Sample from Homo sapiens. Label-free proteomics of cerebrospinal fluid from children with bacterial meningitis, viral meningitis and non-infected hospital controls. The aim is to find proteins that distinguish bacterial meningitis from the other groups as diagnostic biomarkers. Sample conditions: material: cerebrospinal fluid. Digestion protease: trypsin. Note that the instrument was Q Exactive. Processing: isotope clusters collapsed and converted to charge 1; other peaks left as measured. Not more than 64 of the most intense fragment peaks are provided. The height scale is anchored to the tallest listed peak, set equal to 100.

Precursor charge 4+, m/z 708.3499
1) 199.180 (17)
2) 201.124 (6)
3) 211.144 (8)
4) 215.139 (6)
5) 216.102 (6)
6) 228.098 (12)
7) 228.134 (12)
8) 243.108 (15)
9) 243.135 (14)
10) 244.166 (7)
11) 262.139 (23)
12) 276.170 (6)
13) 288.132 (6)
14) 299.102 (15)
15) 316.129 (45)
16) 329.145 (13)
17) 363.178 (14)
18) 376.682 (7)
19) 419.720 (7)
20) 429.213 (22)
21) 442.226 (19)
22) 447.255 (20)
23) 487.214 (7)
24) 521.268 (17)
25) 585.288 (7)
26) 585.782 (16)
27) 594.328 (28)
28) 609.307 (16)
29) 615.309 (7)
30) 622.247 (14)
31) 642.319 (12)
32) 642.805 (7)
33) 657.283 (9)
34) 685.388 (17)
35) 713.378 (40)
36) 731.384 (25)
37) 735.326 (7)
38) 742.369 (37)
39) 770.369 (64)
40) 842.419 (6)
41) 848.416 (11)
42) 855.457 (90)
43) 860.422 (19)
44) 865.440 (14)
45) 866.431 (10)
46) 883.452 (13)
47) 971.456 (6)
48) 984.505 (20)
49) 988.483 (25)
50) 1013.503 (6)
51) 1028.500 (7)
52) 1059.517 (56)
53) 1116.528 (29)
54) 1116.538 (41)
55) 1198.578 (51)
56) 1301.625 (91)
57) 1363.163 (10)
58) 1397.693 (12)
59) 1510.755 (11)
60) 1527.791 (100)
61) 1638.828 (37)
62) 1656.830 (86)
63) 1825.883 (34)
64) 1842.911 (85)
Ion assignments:
262.139	y2
447.255	y4
594.328	y5
731.384	y6
860.422	y7
1059.517	y9
1301.625	y11
1527.791	y13
1656.830	y14
988.483	b9
1842.911	b16
713.378	y6-H2O
842.419	y7-H2O
585.288	y10-H2O²⁺
585.782	y10-NH3²⁺
642.319	y11-H2O²⁺
642.805	y11-NH3²⁺
1397.693	y12-NH3
1510.755	y13-NH3
1638.828	y14-H2O
971.456	b9-NH3
1825.883	b16-NH3
215.139	EL-CO internal
228.134	LN internal
243.108	NQ internal
243.135	EL internal
288.132	WE-CO internal
316.129	WE internal
329.145	AQE internal
429.213	IWE internal
Proposed sequence: [Carbamidomethyl]-SMGGKEDLIWELLNQAQEHFGKDK, 0.35 or something unlisted, 0.65